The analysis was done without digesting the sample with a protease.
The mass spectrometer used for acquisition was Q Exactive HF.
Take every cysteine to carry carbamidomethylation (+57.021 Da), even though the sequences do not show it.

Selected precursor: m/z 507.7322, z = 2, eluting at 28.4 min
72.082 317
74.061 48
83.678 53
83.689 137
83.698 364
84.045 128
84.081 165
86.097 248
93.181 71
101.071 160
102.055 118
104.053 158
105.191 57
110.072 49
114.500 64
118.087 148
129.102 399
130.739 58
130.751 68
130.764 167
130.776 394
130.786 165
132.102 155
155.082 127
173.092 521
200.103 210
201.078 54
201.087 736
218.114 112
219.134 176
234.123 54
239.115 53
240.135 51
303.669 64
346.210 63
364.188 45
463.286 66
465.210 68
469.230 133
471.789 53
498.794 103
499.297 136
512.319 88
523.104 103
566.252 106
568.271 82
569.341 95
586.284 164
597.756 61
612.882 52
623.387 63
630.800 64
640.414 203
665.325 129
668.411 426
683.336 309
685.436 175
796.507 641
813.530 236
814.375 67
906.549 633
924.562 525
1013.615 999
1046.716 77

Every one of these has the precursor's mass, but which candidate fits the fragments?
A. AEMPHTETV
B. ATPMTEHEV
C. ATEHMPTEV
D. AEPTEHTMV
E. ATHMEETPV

The answer is AEMPHTETV, option A. b and y ions with a match: 6 for A, 2 for B, 2 for C, 3 for D and 2 for E.

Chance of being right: 0.99
Ions assigned: 72.08 immonium V, 74.06 immonium T, 84.05 immonium E-H2O, 102.06 immonium E, 104.05 immonium M, 110.07 immonium H, 118.09 y_1, 173.09 a_2, 201.09 b_2, 219.13 y_2, 465.21 PHTE internal, 568.27 y_5-H2O, 586.28 y_5, 665.33 y_6-H2O, 683.34 y_6, 814.38 y_7